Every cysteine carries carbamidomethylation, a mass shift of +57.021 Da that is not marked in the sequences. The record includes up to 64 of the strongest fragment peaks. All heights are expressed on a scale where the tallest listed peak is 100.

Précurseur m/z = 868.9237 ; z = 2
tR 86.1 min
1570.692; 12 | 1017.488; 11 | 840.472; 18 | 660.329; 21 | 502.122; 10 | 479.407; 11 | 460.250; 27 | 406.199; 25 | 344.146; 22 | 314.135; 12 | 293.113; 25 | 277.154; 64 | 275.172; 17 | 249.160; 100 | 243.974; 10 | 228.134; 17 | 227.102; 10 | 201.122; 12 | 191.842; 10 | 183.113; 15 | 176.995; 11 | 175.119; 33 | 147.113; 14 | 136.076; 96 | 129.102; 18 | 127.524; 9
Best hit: LYEVQSDLEAEGQGAK - 0.90
Chemical formula: C74H117N19O29
Calculated mass: 1735.8265 Da
Precursor error: +3.7 ppm
Intensity explained: 71%
Bond coverage: 7 of 15
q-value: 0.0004
Source protein: Uncharacterized protein (CHLRE_17g740261v5, A0A2K3CRP4)
Position in protein: 201-216
Species: Chlamydomonas reinhardtii
Precursor neutral mass: 1735.833 Da
Fragment ions:
147.113  y1+
275.172  y3+
460.250  y5+
660.329  y7+
1017.488  y10+
277.154  b2+
406.199  b3+
129.102  y1-H2O+
201.122  y2-NH3+
249.160  a2+
228.134  int. VQ
293.113  int. YE
136.076  immonium Y

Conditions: This sample is of Chlamydomonas reinhardtii origin. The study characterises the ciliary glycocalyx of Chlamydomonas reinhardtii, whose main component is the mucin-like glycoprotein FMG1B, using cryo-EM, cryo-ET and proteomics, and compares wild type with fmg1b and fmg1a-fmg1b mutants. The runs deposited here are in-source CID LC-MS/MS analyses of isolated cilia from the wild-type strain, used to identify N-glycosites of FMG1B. Isolated cilia lysed in Tris/SDS buffer with sonication, 60 µg protein digested with trypsin and desalted; nano-LC on a 50 cm C18 column, Q Exactive HF, in-source collision-induced dissociation MS/MS for N-glycopeptide identification. Recorded for this sample: strain: M32; genotype: wild type; material: isolated cilia. The enzyme used for digestion was trypsin. Recorded with HCD fragmentation (instrument: Q Exactive HF).